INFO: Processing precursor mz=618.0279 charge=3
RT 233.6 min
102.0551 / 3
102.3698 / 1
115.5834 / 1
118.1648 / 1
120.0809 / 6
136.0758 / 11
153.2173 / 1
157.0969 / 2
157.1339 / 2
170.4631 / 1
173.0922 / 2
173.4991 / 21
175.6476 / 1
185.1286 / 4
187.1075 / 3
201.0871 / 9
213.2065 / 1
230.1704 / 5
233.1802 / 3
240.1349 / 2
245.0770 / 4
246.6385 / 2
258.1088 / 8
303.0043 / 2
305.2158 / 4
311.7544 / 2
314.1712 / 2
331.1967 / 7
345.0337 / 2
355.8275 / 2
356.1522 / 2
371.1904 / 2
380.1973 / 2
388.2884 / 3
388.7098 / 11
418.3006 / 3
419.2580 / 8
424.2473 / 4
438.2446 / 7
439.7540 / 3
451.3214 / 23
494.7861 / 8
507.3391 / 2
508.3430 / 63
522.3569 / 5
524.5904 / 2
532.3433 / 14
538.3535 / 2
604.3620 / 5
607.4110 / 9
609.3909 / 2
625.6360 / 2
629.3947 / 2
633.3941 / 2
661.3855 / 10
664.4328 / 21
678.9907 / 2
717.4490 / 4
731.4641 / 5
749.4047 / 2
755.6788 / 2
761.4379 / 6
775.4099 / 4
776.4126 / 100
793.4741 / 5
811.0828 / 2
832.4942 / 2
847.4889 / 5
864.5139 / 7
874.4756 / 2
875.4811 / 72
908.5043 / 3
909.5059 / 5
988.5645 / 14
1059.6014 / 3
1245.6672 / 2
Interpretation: [TMTpro]-NIEDVIAQ[Deamidated]GVGK[TMTpro]
Confidence in the match: 99%
Calculated mass: 1851.0599 Da
Precursor mass error: +1.1 ppm
Share of listed intensity explained: 70%
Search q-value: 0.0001
Precursor neutral mass: 1851.062 Da
Ion assignments:
776.4126  b4
875.4811  b5
508.3430  y2
451.3214  y1
664.4328  y4
532.3433  b2
988.5645  b6
661.3855  b3
201.0871  int(AQ[Deamidated])
607.4110  y3
419.2580  b1
258.1088  int(AQ[Deamidated]G)
864.5139  y6
793.4741  y5
847.4889  y6-NH3
245.0770  int(ED)
185.1286  int(IA)
305.2158  whole tag
424.2473  y6-NH3++
1059.6014  b7
102.0551  imm E
173.0922  int(AQ[Deamidated]-CO)
314.1712  int(IAQ[Deamidated])
157.1339  int(IA-CO)
371.1904  int(IAQ[Deamidated]G)
1245.6672  b9
633.3941  a3
157.0969  int(GV)

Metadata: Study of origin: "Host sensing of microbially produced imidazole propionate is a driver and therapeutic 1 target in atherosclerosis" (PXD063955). The sample is from Mus musculus. Digestion was done with trypsin. Instrument: Orbitrap Fusion (fragmentation by HCD).